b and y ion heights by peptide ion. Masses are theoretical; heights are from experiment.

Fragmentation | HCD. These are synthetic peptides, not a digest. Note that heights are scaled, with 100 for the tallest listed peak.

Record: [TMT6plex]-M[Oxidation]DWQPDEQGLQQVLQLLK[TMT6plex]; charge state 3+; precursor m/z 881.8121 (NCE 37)
376.276  82% = y1; 489.360  71% = y2; 492.233  9% = b2; 602.444  41% = y3
678.312  15% = b3; 730.502  35% = y4; 806.370  100% = b4; 843.586  54% = y5
942.655  15% = y6; 1018.450  11% = b6; 1070.714  10% = y7; 1147.493  13% = b7
1198.772  8% = y8; 1275.551  11% = b8; 1332.573  15% = b9; 1445.657  11% = b10
1573.715  6% = b11

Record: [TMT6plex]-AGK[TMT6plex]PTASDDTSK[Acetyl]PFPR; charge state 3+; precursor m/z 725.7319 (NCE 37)
175.119  22% = y1; 272.172  31% = y2; 301.207  36% = b1; 358.247  63% = b3(2+)
457.297  35% = b5(2+); 492.816  28% = b6(2+); 516.293  67% = y4; 536.332  16% = b7(2+)
593.845  72% = b8(2+); 651.359  100% = b9(2+); 686.398  15% = y5; 701.883  20% = b10(2+)
715.487  14% = b3; 745.399  45% = b11(2+); 773.430  16% = y6; 830.451  37% = b12(2+)
874.478  98% = y7; 937.994  11% = y15(2+); 989.505  54% = y8; 1001.038  16% = b15(2+)
1104.532  10% = y9; 1191.564  23% = y10; 1262.601  15% = y11; 1460.702  38% = y13

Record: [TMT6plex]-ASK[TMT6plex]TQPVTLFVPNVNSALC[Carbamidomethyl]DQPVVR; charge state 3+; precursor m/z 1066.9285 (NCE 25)
175.119  2% = y1; 470.309  3% = y4; 487.805  2% = b5(2+); 585.866  5% = b7(2+)
598.367  5% = y5; 636.390  5% = b8(2+); 692.932  12% = b9(2+); 766.466  34% = b10(2+)
784.896  25% = y14(2+); 816.000  100% = b11(2+); 834.430  4% = y15(2+); 873.425  3% = y7
921.548  2% = b13(2+); 971.082  6% = b14(2+); 974.604  2% = b5; 986.509  3% = y8
1028.104  2% = b15(2+); 1057.546  2% = y9; 1071.620  2% = b16(2+); 1107.138  2% = b17(2+)
1144.578  2% = y10; 1163.680  2% = b18(2+); 1170.725  1% = b7; 1258.621  6% = y11
1301.209  4% = b20(2+); 1365.239  2% = b21(2+); 1384.856  1% = b9; 1531.925  2% = b10
1568.785  32% = y14; 1630.993  8% = b11; 1667.853  3% = y15; 1814.922  1% = y16

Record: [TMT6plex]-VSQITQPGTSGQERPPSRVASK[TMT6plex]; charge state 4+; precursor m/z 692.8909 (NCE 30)
409.589  50% = y9(3+); 628.348  50% = y16(3+); 814.108  100% = y21(3+); 814.458  100% = y13(2+)
942.018  100% = y16(2+)